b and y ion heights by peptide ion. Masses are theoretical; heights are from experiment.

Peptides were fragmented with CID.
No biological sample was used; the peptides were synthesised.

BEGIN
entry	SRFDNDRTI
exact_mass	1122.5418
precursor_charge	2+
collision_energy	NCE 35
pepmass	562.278
m/z (Th)            relative abundance  annotation
===========================================================
506.236             999                 b4
618.321             380                 y5
389.251             190                 y3
735.306             170                 b6
446.207             80                  b7^2+
880.416             70                  y7
496.731             60                  b8^2+
733.348             60                  y6
244.140             30                  b2
391.209             30                  b3
620.279             20                  b5
504.278             10                  y4
END

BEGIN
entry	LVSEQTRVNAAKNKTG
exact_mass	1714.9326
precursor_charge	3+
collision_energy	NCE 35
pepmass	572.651
m/z (Th)            relative abundance  annotation
===========================================================
752.397             999                 y14^2+
770.434             150                 b14^2+
644.360             90                  y12^2+
801.932             90                  y15^2+
213.160             70                  b2
549.799             50                  b10^2+
708.881             50                  y13^2+
529.807             40                  y10^2+
547.320             40                  y5
580.331             30                  y11^2+
803.437             30                  y8
419.225             20                  y4
514.280             20                  b9^2+
618.357             20                  y6
689.394             20                  y7
300.192             10                  b3
402.222             10                  y8^2+
457.259             10                  b8^2+
557.293             10                  b5
706.386             10                  b13^2+
END

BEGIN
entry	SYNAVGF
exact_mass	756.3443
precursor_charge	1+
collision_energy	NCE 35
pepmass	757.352
m/z (Th)            relative abundance  annotation
===========================================================
535.251             999                 b5
436.183             370                 b4
592.273             230                 b6
507.256             190                 y5
365.146             60                  b3
393.213             20                  y4
END

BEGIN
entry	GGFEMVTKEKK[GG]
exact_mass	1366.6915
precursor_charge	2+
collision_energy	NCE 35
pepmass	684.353
m/z (Th)            relative abundance  annotation
===========================================================
747.436             999                 y5
627.332             619                 y9^2+
846.504             529                 y6
1107.550            400                 b10
646.388             390                 y4
261.156             370                 y1
977.545             330                 y7
979.455             310                 b9
518.293             260                 y3
389.251             220                 y2
655.842             210                 y10^2+
489.276             190                 y7^2+
522.202             190                 b5
621.270             180                 b6
391.161             120                 b4
722.318             120                 b7
553.797             110                 y8^2+
262.119             90                  b3
554.279             80                  b10^2+
850.413             50                  b8
490.231             30                  b9^2+
1106.587            30                  y8
374.222             20                  y5^2+
423.756             20                  y6^2+
END

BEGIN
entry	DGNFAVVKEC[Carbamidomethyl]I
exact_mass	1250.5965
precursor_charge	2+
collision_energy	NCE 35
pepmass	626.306
m/z (Th)            relative abundance  annotation
===========================================================
648.339             999                 y5
549.270             810                 y4
747.407             810                 y6
818.444             662                 y7
703.341             558                 b7
604.273             494                 b6
434.167             379                 b4
560.758             305                 b10^2+
960.479             200                 b9
505.204             189                 b5
965.512             105                 y8
831.436             95                  b8
292.133             84                  y2
421.175             84                  y3
287.099             63                  b3
568.792             63                  y10^2+
1120.509            63                  b10
540.281             53                  y9^2+
374.207             42                  y6^2+
416.222             42                  b8^2+
480.743             32                  b9^2+
483.260             32                  y8^2+
END

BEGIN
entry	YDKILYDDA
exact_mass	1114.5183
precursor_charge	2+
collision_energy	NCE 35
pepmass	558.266
m/z (Th)            relative abundance  annotation
===========================================================
513.743             999                 b8^2+
633.361             810                 b5
483.172             744                 y4
796.424             466                 b6
911.451             289                 b7
520.277             244                 b4
837.435             244                 y7
596.256             200                 y5
279.098             166                 b2
320.109             144                 y3
205.082             111                 y2
709.340             111                 y6
407.193             78                  b3
1026.478            67                  b8
456.229             55                  b7^2+
952.462             55                  y8
398.716             22                  b6^2+
419.221             22                  y7^2+
476.735             11                  y8^2+
END

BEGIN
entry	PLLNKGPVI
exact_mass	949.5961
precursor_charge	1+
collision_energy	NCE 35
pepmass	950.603
m/z (Th)            relative abundance  annotation
===========================================================
819.509             999                 b8
566.366             829                 b5
623.388             430                 b6
513.340             210                 y5
740.466             190                 y7
627.382             170                 y6
438.271             130                 b4
853.551             110                 y8
720.440             40                  b7
324.228             30                  b3
385.245             30                  y4
END

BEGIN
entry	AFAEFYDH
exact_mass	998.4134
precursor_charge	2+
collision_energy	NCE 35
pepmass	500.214
m/z (Th)            relative abundance  annotation
===========================================================
781.315             999                 y6
710.278             320                 y5
219.113             290                 b2
581.235             280                 y4
419.193             140                 b4
434.167             140                 y3
290.150             120                 b3
391.161             90                  y6^2+
464.695             90                  y7^2+
566.261             70                  b5
271.104             20                  y2
729.324             20                  b6
291.121             10                  y4^2+
END

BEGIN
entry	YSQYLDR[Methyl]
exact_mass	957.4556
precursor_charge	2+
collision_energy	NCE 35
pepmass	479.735
m/z (Th)            relative abundance  annotation
===========================================================
580.309             999                 y4
708.367             739                 y5
417.246             440                 y3
354.687             370                 y5^2+
251.103             290                 b2
304.162             280                 y2
795.400             250                 y6
542.225             160                 b4
379.161             140                 b3
189.135             100                 y1
655.309             90                  b5
770.336             70                  b6
398.203             60                  y6^2+
END

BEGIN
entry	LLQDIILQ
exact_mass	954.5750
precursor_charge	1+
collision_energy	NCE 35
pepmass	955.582
m/z (Th)            relative abundance  annotation
===========================================================
696.429             999                 b6
809.513             869                 b7
583.345             430                 b5
470.261             130                 b4
729.414             50                  y6
355.234             30                  b3
486.329             20                  y4
601.356             20                  y5
END

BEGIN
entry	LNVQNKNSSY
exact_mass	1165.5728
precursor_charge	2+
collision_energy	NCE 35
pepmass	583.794
m/z (Th)            relative abundance  annotation
===========================================================
228.134             999                 b2
712.326             975                 y6
939.453             928                 y8
840.385             904                 y7
898.474             690                 b8
493.257             666                 b9^2+
985.506             547                 b9
269.113             511                 y2
470.188             488                 y4
327.203             476                 b3
598.283             333                 y5
455.261             321                 b4
811.442             309                 b7
182.081             285                 y1
449.741             190                 b8^2+
569.304             190                 b5
697.399             190                 b6
356.145             107                 y3
527.252             107                 y9^2+
299.645             48                  y5^2+
420.696             48                  y7^2+
1053.496            48                  y9
406.225             36                  b7^2+
END

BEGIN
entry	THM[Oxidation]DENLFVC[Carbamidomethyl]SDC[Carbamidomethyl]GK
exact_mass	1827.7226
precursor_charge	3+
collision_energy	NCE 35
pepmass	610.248
m/z (Th)            relative abundance  annotation
===========================================================
502.711             999                 b8^2+
726.255             949                 y6
825.323             679                 y7
552.245             649                 b9^2+
413.165             390                 y7^2+
486.699             360                 y8^2+
566.224             350                 y5
543.241             320                 y9^2+
364.165             260                 y3
429.177             260                 b7^2+
857.346             250                 b7
632.260             230                 b10^2+
1004.414            220                 b8
972.391             180                 y8
479.192             150                 y4
675.776             130                 b11^2+
813.305             120                 b13^2+
733.290             90                  b12^2+
1103.483            80                  b9
744.262             70                  b6
630.219             40                  b5
501.176             30                  b4
841.816             30                  b14^2+
204.134             20                  y2
600.263             20                  y10^2+
795.815             10                  y13^2+
END

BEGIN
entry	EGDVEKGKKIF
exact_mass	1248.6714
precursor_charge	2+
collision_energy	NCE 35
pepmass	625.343
m/z (Th)            relative abundance  annotation
===========================================================
542.803             999                 b10^2+
486.261             220                 b9^2+
474.797             140                 y8^2+
560.822             140                 y10^2+
592.382             120                 y5
843.421             120                 b8
971.516             110                 b9
720.477             80                  y6
302.098             70                  b3
279.170             60                  y2
407.265             60                  y3
401.167             50                  b4
849.519             50                  y7
530.209             40                  b5
425.263             30                  y7^2+
358.167             20                  b7^2+
422.214             20                  b8^2+
948.588             20                  y8
715.326             10                  b7
END